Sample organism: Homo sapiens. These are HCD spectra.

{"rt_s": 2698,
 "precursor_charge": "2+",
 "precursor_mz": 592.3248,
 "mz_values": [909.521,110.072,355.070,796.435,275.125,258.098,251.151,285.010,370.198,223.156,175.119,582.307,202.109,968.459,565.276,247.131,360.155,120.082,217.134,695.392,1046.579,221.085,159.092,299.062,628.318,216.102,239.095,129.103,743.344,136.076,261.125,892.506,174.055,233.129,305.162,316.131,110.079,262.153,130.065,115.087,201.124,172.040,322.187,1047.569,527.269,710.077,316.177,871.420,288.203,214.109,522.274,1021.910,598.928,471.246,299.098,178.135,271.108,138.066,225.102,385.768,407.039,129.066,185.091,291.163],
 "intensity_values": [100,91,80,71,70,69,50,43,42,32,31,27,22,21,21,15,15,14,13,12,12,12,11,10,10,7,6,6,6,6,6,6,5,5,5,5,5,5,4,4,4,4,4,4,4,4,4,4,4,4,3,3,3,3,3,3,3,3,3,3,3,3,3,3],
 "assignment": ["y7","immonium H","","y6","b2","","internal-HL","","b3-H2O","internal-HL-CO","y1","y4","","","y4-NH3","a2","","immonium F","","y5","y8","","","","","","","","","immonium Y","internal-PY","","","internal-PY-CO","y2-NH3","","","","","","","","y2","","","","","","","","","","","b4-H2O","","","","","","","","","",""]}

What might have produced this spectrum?
1. HHLTIPYFR (confident, 99%)

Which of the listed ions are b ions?
b2.

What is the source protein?
Alpha-1-antichymotrypsin (SERPINA3, P01011), residues 247 to 255.

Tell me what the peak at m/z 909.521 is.
Assignment for m/z 909.521: y7, i.e. the last 7 residues (LTIPYFR), charge 1+.